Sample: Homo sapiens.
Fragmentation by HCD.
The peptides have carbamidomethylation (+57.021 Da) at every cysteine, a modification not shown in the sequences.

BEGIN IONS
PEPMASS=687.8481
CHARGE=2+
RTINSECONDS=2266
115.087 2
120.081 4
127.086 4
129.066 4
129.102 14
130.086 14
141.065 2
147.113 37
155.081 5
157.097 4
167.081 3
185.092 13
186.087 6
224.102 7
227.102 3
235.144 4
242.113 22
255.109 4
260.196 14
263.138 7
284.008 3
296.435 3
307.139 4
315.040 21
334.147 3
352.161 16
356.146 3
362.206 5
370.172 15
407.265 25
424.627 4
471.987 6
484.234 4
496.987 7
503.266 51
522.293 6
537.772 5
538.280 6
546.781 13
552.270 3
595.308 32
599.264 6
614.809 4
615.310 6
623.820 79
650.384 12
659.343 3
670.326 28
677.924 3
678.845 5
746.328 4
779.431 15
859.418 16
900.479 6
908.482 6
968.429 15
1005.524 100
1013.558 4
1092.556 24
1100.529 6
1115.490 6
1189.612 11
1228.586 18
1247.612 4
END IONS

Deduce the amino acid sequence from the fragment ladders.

The precursor is at m/z 687.8481, its charge is 2+, and its neutral mass is 1373.682 Da.

Reading from the C-terminal end, the y series starts at water plus a proton (19.018):
y1 147.113: +128.095 = K
y2 260.196: +113.083 = L/I
y3 407.265: +147.069 = F
y4 522.293: +115.028 = D
y5 650.384: +128.091 = K
y6 779.431: +129.047 = E
y7 908.482: +129.051 = E
y8 1005.524: +97.042 = P
y9 1092.556: +87.032 = S
y10 1189.612: +97.056 = P
Taking the last y ion from MH+ leaves 185.08 = a gap that may be A + N, or G + Q (this step gives no order)

b series, N-terminal residue first, counted from a proton (1.007):
b? 129.066: +128.059 = a gap that may be Q, or A + G (this step gives no order)
b? 186.087: +57.021 = G
b? 370.172: +184.085 = a gap that may be P + S (this step gives no order)
b? 968.429: +598.257 = a stretch that the mass alone does not identify
b? 1115.490: +147.061 = F
b? 1228.586: +113.096 = L/I
Final b -> MH+ less water: 128.09 = K

Together the steps give [gap 128.059]GPSPEEKDFLK, with each open stretch written as its mass. L is written for L/I.

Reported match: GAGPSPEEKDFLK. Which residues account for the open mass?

128.059: GA, 128.059 by calculation
Peptide mass: 1373.683 Da (calculated).

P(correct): 99%
Ion assignments: 120.081: imm F, 127.086: internal GP-CO, 129.066: b2, 129.102: y1-H2O, 130.086: y1-NH3, 147.113: y1, 155.081: internal GP, 157.097: internal PS-CO, 167.081: internal PS-H2O, 185.092: internal PS, 186.087: b3, 224.102: internal GPS-H2O, 227.102: internal PE, 242.113: internal GPS, 260.196: y2, 352.161: b5-H2O, 356.146: internal PEE, 370.172: b5, 407.265: y3, 503.266: y8++, 522.293: y4, 537.772: y9-H2O++, 546.781: y9++, 595.308: y10++, 599.264: internal PEEKD, 614.809: y11-H2O++, 615.310: y11-NH3++, 623.820: y11++, 650.384: y5, 659.343: y12++, 678.845: precursor-H2O++, 779.431: y6, 908.482: y7, 968.429: b10, 1005.524: y8, 1092.556: y9, 1115.490: b11, 1189.612: y10, 1228.586: b12